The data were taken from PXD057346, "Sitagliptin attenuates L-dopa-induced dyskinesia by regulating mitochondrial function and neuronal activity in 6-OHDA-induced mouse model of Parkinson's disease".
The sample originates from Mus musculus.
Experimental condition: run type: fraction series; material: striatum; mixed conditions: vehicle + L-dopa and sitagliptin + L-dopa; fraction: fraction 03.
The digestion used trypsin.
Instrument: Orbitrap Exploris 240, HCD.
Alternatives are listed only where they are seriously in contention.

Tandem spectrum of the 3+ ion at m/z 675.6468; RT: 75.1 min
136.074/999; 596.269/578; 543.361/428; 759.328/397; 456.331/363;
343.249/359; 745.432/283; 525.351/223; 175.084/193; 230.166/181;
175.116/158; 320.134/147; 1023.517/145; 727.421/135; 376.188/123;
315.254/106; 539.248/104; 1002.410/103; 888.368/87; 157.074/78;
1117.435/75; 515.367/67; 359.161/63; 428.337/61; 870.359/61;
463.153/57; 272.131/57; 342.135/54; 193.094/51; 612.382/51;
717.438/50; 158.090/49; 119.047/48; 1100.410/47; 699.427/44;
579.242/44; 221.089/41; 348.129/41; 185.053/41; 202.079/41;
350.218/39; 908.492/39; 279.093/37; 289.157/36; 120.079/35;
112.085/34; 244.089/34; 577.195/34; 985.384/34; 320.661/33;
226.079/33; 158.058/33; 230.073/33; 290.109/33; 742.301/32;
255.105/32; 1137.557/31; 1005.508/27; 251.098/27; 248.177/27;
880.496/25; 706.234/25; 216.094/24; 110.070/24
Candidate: (+229.16)-LISW(+15.99)YDNEYGYSNR - 0.90
PTMs: a TMT 6/10/11-plex tag on the N-terminus and oxidation on W4
Bonds covered: 13 of 13
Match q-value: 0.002
Measured neutral mass: 2023.919 Da
Order not fixed by the main ion series: none
Annotation: imm(Y) 136.074, y5 596.269, b3 543.361, y6 759.328, b2 456.331, b1 343.249, b4 745.432, b3-H2O 525.351, intact tag 230.166, y1 175.116, b6 1023.517, b4-H2O 727.421, y3 376.188, a1 315.254, y4 539.248, y8 1002.410, y7 888.368, y9 1117.435, a3 515.367, y3-NH3 359.161, a2 428.337, y7-H2O 870.359, y2-NH3 272.131, internal-YG-CO 193.094, a4 717.438, y1-NH3 158.090, y9-NH3 1100.410, y5-NH3 579.242, internal-YG 221.089, internal-SN 202.079, b5 908.492, internal-YD 279.093, y2 289.157, imm(R-NH3) 112.085, internal-NE 244.089, y8-NH3 985.384, internal-NE-H2O 226.079, internal-DN 230.073, internal-SW(+15.99) 290.109, y6-NH3 742.301, b7 1137.557, b6-H2O 1005.508, internal-YS 251.098, a5 880.496, internal-NE-CO 216.094